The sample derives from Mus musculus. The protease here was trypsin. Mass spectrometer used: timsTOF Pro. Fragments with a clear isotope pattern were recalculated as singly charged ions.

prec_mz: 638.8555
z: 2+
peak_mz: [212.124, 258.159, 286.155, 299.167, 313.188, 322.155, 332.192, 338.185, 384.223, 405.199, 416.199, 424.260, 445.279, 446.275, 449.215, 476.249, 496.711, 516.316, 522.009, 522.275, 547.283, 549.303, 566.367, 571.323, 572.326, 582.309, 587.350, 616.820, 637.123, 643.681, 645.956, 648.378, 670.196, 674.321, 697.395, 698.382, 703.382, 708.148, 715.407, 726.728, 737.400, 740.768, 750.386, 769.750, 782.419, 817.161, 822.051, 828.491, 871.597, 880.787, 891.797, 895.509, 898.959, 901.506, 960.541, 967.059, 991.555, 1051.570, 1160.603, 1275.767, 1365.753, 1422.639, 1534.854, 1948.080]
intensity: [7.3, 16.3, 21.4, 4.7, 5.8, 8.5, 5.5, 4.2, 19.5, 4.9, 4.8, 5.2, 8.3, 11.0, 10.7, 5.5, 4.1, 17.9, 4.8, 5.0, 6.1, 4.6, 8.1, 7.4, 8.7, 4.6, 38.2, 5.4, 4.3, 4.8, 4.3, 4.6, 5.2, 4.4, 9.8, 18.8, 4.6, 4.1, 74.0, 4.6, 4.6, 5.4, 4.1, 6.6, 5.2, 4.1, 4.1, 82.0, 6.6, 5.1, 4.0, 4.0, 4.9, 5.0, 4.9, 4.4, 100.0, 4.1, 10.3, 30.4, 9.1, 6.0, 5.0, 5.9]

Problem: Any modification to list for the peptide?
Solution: The answer is no.

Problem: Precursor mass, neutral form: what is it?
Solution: Using (m/z − 1.00728) × 2, the mass is 1275.696 Da.

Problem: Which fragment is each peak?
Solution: a2 = 258.16, b2 = 286.16, internal LQA = 313.19, y4 = 332.19, internal LQAA = 384.22, y5 = 445.28, b3 = 449.22, internal YLQA = 476.25, y6 = 516.32, y7 = 587.35, y8-17 = 698.38, y8 = 715.41, y9 = 828.49, y10 = 991.56, y11-17 = 1160.60

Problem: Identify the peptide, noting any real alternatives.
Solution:
  VWYLQAALAGGK (confident)

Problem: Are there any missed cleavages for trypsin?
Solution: None were missed.

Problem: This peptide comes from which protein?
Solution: Active breakpoint cluster region-related protein (Abr, A0A571BG95), residues 56 to 67.

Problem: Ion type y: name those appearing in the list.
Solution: y4, y5, y6, y7, y8, y9 and y10.

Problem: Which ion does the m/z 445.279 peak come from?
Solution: At m/z 445.279 the ion is y5, which denotes the last 5 residues (LAGGK), charge 1+.